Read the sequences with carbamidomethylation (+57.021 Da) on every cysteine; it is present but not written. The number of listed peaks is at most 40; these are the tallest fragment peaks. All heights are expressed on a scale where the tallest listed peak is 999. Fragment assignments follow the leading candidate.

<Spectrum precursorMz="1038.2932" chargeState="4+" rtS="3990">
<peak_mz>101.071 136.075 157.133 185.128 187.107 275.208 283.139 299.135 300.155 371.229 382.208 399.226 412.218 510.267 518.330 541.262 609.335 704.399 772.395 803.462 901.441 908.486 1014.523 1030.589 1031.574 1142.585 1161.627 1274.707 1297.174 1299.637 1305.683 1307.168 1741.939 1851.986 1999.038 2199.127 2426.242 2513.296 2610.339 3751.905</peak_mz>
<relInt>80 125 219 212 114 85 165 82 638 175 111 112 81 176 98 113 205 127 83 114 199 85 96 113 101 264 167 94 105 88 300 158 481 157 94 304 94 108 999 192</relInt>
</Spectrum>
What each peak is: {"y2 +KK": 275.208, "y4 +KD": 518.330, "y6 +AD": 704.399, "y7 +V": 803.462, "y10 +GAV": 1030.589, "y11 +M": 1161.627, "y12 +I": 1274.707, "y16": 1741.939, "y18 +EQ": 1999.038, "y20 +EA": 2199.127, "y22 +NL": 2426.242, "y23 +S": 2513.296, "y24 +P": 2610.339, "y24^2": 1305.683, "y34": 3751.905, "b2 +AI": 185.128, "b3 +D": 300.155, "b4 +V": 399.226, "b9": 908.486, "b12 +VYE": 1299.637, "y3-NH3^2": 187.107, "y17-H2O": 1851.986, "y24-NH3^2": 1297.174, "a2": 157.133, "a4": 371.229, "internal PGQ": 283.139, "internal PSN": 299.135, "internal VPGQ": 382.208, "internal PSNL": 412.218, "internal PGQVQ": 510.267, "internal PSNLE": 541.262, "internal PGQVQV": 609.335, "Imm-Q": 101.071, "Imm-Y": 136.075}
Assignment: AIDVPGQVQVYELQPSNLEAEQPLQEIMGAVVADKDKK (confidence 90%)
Matched intensity: 88% | Bonds covered: 18 of 37 | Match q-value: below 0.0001 | Source protein: BAG family molecular chaperone regulator 3 (Bag3, Q9JLV1) | Species: Mus musculus | Measured neutral mass: 4149.144 Da | Stretches of unproven order: A1-I2, P5-Q9, V10-E12, L13-Q14, N17-L18, E19-A20, E21-Q22, P23-E26, G29-V31, A33-D34, K35-D36

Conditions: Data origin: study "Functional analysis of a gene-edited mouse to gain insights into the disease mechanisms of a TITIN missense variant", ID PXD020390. The sample analysed here came from Mus musculus. The sample: material: heart. Digestion of the proteins employed trypsin. Data acquired on Q Exactive.